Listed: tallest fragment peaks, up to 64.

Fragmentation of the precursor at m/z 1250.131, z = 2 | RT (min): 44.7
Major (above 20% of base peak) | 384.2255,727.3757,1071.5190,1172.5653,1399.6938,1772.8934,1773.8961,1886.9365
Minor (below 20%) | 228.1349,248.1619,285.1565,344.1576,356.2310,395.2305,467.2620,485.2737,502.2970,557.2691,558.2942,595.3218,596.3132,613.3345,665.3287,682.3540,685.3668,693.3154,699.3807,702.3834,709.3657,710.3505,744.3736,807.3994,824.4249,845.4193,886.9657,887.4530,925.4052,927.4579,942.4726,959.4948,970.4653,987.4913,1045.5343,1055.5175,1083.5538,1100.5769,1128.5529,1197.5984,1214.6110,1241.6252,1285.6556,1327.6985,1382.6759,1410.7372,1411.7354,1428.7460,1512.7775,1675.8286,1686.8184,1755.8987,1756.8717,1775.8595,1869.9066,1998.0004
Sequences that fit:
1. [Carbamidomethyl]-LGGVTQNPYLNLTPETWYFTK | 35%
Measured neutral mass: 2498.247 Da
Fragment annotation: 228.1349 = b(2), 248.1619 = y(2), 285.1565 = b(3), 344.1576 = internal TQN, 356.2310 = a(4), 384.2255 = b(4), 395.2305 = y(3), 467.2620 = b(5)-H2O, 485.2737 = b(5), 558.2942 = y(4), 595.3218 = b(6)-H2O, 613.3345 = b(6), 699.3807 = a(7), 702.3834 = internal PYLNLT, 709.3657 = b(7)-H2O, 710.3505 = b(7)-NH3, 727.3757 = b(7), 744.3736 = y(5), 807.3994 = b(8)-NH3, 824.4249 = b(8), 845.4193 = y(6), 959.4948 = a(9), 970.4653 = b(9)-NH3, 987.4913 = b(9), 1071.5190 = y(8), 1083.5538 = b(10)-NH3, 1100.5769 = b(10), 1172.5653 = y(9), 1197.5984 = b(11)-NH3, 1214.6110 = b(11), 1241.6252 = p-NH3 2+, 1285.6556 = y(10), 1327.6985 = b(12), 1382.6759 = y(11)-NH3, 1399.6938 = y(11), 1410.7372 = b(13)-H2O, 1411.7354 = b(13)-NH3, 1428.7460 = b(13), 1512.7775 = y(12), 1675.8286 = y(13), 1755.8987 = b(16), 1772.8934 = y(14), 1773.8961 = y(14) isotope, 1869.9066 = y(15)-NH3, 1886.9365 = y(15)

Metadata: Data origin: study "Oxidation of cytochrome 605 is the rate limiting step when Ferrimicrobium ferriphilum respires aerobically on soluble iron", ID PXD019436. The sample was prepared from Ferrimicrobium acidiphilum DSM 19497. Recorded for this sample: strain: DSM 19497; material: cells. The proteins underwent trypsin digestion. For these measurements the instrument was Orbitrap Fusion and fragmentation was done by HCD.